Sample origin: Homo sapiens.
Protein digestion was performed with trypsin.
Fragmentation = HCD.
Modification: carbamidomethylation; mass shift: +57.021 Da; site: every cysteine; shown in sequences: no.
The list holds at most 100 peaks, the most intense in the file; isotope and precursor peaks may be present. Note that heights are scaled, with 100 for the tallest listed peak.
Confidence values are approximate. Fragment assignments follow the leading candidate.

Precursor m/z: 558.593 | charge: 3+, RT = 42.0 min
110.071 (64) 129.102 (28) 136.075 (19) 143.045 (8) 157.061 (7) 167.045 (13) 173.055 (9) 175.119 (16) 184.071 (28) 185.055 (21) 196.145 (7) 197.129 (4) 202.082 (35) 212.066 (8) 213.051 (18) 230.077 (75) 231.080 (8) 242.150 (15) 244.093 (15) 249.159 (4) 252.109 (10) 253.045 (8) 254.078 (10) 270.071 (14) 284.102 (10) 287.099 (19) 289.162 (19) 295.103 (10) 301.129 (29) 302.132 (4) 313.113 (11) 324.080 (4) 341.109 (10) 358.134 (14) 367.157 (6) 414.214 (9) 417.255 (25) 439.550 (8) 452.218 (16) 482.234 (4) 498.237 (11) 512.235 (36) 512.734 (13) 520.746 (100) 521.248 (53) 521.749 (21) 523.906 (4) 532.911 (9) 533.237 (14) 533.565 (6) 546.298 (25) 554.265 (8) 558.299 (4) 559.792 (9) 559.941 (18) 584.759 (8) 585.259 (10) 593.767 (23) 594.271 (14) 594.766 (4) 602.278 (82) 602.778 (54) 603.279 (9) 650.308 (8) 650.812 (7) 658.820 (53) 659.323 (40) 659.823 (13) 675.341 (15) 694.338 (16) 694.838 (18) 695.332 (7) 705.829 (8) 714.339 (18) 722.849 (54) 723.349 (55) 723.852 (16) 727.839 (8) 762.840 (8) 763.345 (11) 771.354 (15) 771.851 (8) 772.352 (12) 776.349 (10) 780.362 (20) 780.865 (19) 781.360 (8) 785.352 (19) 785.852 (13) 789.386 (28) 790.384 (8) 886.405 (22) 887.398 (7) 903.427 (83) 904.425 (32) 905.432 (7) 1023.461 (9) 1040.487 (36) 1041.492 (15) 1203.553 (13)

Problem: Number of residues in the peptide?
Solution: 14 amino acid residues.

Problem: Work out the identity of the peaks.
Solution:
175.12: y1
289.16: y2
417.26: y3
546.30: y4
675.34: y5
789.39: y6
903.43: y7
452.22: y7²⁺
1040.49: y8
520.75: y8²⁺
1203.55: y9
602.28: y9²⁺
658.82: y10²⁺
694.34: y11²⁺
722.85: y12²⁺
482.23: y12³⁺
780.36: y13²⁺
230.08: b2
287.10: b3
358.13: b4
886.41: y7-NH3
1023.46: y8-NH3
512.24: y8-NH3²⁺
593.77: y9-NH3²⁺
650.31: y10-NH3²⁺
714.34: y12-NH3²⁺
212.07: b2-H2O
213.05: b2-NH3
270.07: b3-NH3
341.11: b4-NH3
202.08: a2
173.06: internal-DG
242.15: internal-GAL
244.09: internal-NE
252.11: internal-HN
301.13: internal-YH
414.21: internal-LYH
110.07: imm(H)
136.08: imm(Y)
231.08: b2 iso1
302.13: internal-YH iso1
512.73: y8-NH3²⁺ iso1
521.25: y8²⁺ iso1
521.75: y8²⁺ iso2
594.27: y9-NH3²⁺ iso1
602.78: y9²⁺ iso1
603.28: y9²⁺ iso2
650.81: y10-NH3²⁺ iso1
659.32: y10²⁺ iso1
659.82: y10²⁺ iso2
694.84: y11²⁺ iso1
723.35: y12²⁺ iso1
723.85: y12²⁺ iso2
780.87: y13²⁺ iso1
781.36: y13²⁺ iso2
790.38: y6 iso1
904.43: y7 iso1
905.43: y7 iso2
1041.49: y8 iso1

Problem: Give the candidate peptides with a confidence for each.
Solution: NDGALYHNNEEKNR (confident)